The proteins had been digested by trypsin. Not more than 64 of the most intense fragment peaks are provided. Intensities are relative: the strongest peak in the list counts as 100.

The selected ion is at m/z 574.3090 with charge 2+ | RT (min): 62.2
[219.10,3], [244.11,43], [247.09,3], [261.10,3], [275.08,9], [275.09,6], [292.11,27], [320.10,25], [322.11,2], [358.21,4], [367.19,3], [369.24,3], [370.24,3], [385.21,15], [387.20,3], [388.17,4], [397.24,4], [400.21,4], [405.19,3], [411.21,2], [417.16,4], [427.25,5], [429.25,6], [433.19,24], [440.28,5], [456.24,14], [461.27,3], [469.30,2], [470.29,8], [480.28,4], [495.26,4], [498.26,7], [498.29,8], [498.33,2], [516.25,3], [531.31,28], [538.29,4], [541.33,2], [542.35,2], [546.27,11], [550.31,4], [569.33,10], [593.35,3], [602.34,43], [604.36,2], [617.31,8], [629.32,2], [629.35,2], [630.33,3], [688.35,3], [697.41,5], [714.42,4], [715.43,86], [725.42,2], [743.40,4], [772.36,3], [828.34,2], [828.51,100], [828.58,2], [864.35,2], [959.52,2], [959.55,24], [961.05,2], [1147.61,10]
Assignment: (+57.02)-MMLLAAELAK
ID confidence: 0.45
Not ruled out: (+57.02)-MMILAAELAK 0.45; something else 0.10
Observed mass: 1146.603 Da
Labelled peaks (top candidate):
531.31: y5+
602.34: y6+
715.43: y7+
358.21: y7++
828.51: y8+
959.55: y9+
480.28: y9++
320.10: b2+
433.19: b3+
546.27: b4+
617.31: b5+
688.35: b6+
697.41: y7-H2O+
292.11: a2+
405.19: a3+
1147.61: prec+
385.21: internal LAAE
429.25: internal MLLA